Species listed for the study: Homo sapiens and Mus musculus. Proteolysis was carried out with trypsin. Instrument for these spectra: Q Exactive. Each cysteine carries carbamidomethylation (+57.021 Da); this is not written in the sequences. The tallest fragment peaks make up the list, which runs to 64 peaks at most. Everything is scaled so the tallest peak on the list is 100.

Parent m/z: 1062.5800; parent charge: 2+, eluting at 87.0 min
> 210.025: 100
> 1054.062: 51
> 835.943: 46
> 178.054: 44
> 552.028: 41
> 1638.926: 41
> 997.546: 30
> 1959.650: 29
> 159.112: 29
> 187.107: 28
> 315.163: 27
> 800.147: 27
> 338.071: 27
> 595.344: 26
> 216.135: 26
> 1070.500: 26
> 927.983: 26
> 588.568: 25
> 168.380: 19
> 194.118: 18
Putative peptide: SVQATTENKELKTVTFSKL, probability 60%
Peak annotations: {"1054.062": "prec-17^2", "159.112": "a2", "187.107": "b2", "315.163": "b3", "595.344": "y5", "1070.500": "b10-18"}